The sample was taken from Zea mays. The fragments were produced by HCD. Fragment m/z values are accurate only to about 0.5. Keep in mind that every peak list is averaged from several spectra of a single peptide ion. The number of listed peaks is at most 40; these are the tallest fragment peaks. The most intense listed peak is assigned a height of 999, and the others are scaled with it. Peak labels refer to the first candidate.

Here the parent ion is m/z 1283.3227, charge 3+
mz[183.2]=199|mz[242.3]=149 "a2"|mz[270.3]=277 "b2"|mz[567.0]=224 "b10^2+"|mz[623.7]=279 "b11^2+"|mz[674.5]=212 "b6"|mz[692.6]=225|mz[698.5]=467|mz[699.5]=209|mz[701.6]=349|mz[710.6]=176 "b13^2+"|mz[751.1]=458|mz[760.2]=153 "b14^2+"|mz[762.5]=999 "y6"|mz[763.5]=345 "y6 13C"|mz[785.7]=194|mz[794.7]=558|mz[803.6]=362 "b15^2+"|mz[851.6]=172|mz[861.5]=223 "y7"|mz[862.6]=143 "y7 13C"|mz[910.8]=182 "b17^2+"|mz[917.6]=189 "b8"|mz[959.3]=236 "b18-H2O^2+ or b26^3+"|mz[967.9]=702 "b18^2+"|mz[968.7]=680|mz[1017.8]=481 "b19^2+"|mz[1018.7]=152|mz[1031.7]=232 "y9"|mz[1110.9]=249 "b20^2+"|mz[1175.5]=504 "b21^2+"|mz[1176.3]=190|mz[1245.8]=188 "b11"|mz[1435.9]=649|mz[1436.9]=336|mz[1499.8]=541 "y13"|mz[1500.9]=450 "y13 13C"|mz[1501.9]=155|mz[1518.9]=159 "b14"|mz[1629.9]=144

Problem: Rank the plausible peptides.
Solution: RIPGLHQDTNISSVSITDVWEPIEEGLVPLEM[+15.9949]TR [0.99]

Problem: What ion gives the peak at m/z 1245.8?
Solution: The signal at m/z 1245.8 is annotated b11: the first 11 residues (RIPGLHQDTNI), charge 1+.

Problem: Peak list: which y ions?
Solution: y6, y7, y9 and y13.